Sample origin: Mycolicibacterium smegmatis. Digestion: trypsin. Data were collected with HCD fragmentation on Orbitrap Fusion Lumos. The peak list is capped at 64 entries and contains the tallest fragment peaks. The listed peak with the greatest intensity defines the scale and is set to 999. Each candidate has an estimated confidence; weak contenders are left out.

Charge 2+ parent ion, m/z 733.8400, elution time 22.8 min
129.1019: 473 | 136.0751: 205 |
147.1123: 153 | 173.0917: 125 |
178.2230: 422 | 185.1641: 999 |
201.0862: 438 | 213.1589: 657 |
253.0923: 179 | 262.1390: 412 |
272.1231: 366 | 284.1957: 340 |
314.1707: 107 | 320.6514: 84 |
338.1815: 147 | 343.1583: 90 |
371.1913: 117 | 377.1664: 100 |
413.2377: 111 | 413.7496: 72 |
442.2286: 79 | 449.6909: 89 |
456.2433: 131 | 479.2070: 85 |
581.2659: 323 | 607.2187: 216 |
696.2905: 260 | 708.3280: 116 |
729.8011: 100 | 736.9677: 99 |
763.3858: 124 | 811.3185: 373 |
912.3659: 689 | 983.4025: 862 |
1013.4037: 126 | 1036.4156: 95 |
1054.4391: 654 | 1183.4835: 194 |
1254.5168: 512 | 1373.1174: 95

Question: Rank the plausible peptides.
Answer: LVAEAATDDNEYR - very high, 99%

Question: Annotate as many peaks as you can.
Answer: {"imm(Y)": 136.0751, "int AT": 173.0917, "a2": 185.1641, "int AE": 201.0862, "b2": 213.1589, "int AEA": 272.1231, "b3": 284.1957, "y2": 338.1815, "int AEAA": 343.1583, "int VAEA": 371.1913, "b4": 413.2377, "y4": 581.2659, "y5": 696.2905, "y6": 811.3185, "y7": 912.3659, "y8": 983.4025, "y9": 1054.4391, "y10": 1183.4835, "y11": 1254.5168}